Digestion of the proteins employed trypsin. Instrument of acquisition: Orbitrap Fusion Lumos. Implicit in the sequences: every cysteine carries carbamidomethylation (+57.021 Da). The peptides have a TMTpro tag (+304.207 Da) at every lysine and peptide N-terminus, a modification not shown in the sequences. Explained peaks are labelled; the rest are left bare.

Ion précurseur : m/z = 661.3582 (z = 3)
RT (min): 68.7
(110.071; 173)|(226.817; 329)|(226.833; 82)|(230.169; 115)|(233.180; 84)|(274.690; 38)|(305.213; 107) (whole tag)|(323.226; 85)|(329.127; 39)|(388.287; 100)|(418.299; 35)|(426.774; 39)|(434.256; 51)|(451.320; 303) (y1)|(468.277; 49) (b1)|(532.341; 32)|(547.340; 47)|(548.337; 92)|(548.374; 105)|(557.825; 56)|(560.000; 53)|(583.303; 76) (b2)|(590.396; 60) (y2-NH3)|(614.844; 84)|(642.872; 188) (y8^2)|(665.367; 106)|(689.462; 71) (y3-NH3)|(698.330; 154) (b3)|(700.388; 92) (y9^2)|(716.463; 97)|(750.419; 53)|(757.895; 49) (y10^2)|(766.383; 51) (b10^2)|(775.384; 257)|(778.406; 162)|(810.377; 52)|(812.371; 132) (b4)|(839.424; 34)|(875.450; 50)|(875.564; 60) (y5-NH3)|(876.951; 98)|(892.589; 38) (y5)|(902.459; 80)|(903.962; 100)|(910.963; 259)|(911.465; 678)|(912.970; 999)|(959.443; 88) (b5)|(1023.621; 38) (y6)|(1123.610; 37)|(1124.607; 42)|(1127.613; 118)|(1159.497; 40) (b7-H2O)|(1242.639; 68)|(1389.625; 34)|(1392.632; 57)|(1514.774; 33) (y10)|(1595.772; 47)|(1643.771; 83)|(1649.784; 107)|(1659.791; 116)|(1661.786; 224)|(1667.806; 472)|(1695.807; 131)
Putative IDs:
1. YDDNFMSVVRK (prob. 99%)
Mods: only the fixed ones
Chemical formula: C76[13C]14H142N18[15N]4O25S
Precursor error: -3.1 ppm
Share of listed intensity explained: 21%
Backbone bonds with an ion: 7 of 10
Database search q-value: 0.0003